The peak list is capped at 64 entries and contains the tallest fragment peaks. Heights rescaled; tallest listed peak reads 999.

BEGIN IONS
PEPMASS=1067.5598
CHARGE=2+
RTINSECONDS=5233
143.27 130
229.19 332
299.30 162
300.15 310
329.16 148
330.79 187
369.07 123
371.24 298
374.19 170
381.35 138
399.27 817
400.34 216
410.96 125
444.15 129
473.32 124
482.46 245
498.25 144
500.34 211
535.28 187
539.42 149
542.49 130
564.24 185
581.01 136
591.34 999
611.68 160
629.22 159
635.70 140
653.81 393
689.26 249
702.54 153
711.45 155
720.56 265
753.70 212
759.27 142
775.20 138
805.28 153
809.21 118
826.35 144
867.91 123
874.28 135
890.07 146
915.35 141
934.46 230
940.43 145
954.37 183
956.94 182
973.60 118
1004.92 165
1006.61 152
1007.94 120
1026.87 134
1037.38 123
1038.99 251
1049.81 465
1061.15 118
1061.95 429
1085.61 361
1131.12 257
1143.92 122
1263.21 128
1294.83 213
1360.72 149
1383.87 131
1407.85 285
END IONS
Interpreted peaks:
591.34 y(5)
720.56 y(6) +E
934.46 y(8) +TL
1294.83 y(11) +C[Carbamidomethyl]TV
1407.85 y(12) +I
229.19 b(2) +VE
300.15 b(3) +A
399.27 b(4) +V
498.25 b(5) +V
329.16 y(3)-18
381.35 b(4)-18
371.24 a(4)
400.34 b(4) 13C
Shortlist: {"VEAVVTQIC[Carbamidomethyl]TVTLEPFEAK": "99%"}
Elemental formula: C95H156N22O31S; Error: +1.1 ppm; Residues whose order the peaks leave open: V1-E2, T6-Q7, C9-V11, T12-L13, P15-K19

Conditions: The sample was taken from Methylorubrum extorquens PA1. Recorded for this sample: strain: PA1; material: bacterial cells; setting: in planta (Arabidopsis thaliana phyllosphere). Enzyme used for proteolysis: trypsin. Measured on Orbitrap Fusion (HCD). Fragment tolerance: 0.5 m/z.